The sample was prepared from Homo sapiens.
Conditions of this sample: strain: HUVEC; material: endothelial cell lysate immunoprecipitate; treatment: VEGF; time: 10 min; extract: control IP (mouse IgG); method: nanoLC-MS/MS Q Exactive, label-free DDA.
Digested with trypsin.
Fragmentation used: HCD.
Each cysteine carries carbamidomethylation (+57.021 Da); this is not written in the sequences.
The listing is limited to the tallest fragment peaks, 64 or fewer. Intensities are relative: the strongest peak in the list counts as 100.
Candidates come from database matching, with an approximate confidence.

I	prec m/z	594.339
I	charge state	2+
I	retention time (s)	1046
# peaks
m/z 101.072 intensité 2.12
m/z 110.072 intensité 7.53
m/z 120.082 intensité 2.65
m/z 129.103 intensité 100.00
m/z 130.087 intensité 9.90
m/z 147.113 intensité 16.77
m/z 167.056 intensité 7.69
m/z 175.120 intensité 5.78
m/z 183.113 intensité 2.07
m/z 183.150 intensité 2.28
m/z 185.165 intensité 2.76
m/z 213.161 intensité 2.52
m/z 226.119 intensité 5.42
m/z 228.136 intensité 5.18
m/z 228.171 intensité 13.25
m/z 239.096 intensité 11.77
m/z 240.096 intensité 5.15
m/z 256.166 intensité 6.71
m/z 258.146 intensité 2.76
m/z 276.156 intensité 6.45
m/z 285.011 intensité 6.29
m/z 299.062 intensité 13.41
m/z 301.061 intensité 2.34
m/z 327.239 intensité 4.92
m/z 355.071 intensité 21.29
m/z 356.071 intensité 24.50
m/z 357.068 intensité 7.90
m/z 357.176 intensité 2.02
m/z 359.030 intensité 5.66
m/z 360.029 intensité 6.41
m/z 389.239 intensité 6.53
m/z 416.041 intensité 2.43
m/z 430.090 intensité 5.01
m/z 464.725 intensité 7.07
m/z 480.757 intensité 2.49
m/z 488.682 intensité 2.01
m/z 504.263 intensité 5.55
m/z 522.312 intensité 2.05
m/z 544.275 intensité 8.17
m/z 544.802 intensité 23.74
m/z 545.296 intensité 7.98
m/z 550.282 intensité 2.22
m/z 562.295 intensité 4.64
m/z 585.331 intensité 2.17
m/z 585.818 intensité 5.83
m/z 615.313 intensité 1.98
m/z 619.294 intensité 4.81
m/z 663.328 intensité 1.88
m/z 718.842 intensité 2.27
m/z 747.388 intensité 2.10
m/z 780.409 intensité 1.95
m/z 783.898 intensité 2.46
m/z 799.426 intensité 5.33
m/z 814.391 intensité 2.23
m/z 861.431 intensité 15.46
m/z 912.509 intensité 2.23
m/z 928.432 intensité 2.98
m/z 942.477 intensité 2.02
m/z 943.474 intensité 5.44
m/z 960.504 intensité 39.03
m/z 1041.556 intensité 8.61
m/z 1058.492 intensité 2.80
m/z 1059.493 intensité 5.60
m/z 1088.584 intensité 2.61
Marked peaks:
147.113: y1
276.156: y2
389.239: y3
504.263: y4
619.294: y5
747.388: y6
861.431: y7
960.504: y8
480.757: y8++
1088.584: y9
544.802: y9++
228.171: b2
327.239: b3
799.426: b7
912.509: b8
1041.556: b9
129.103: y1-H2O
130.087: y1-NH3
258.146: y2-H2O
942.477: y8-H2O
943.474: y8-NH3
585.331: precursor-H2O++
585.818: precursor-NH3++
Peptide: VKVNKDDIQ[+0.9840]K
Estimated probability: 99%
Competing matches: none in contention
Modified residues: deamidation on Q9 | Monoisotopic mass: 1186.6558 Da | Matched intensity: 56% | Bonds covered: 9 of 9 | From protein: Myosin-9 (MYH9, P35579) | Neutral mass: 1186.663 Da | Stretches of unproven order: none